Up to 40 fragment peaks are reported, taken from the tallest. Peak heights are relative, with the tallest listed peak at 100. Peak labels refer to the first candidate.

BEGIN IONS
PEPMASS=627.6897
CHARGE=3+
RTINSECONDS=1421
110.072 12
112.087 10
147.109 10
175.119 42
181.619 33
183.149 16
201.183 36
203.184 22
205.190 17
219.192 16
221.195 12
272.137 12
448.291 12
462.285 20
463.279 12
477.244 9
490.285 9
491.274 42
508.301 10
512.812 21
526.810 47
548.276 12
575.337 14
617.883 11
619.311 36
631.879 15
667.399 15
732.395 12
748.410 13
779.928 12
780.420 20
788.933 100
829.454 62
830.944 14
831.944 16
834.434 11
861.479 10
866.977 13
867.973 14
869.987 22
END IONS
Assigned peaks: y1+ at 175.12; y4+ at 477.24; y5+ at 548.28; y6+ at 619.31; y7+ at 732.40; y8+ at 829.45; b1+ at 491.27; b2++ at 462.29; b3++ at 526.81; b4++ at 575.34; b5++ at 631.88; b6++ at 667.40; y2-NH3+ at 272.14; a1+ at 463.28; Imm-R-NH3 at 112.09
Assignment: [+304.2054]-E[+57.0215]K[+304.2054]EPIAASTNR
Assignment confidence: 0.85
Lower-ranked matches: something else - 0.15
Formula: C66[13C]14H137N23[15N]2O26 | Calculated monoisotopic mass: 1880.0577 Da | Error: -5.5 ppm | Matched intensity: 43% | Cleavages seen: 8 of 10 | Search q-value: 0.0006 | Measured neutral mass: 1880.047 Da | Residues whose order the peaks leave open: S8-N10

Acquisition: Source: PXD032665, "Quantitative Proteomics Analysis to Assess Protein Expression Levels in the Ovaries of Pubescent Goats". The sample comes from Capra hircus. The sample: strain: Anhui white goat; material: ovary; itraq mix: prepubertal and pubertal ovaries. Proteins were subjected to digestion with trypsin. The instrument was Q Exactive HF.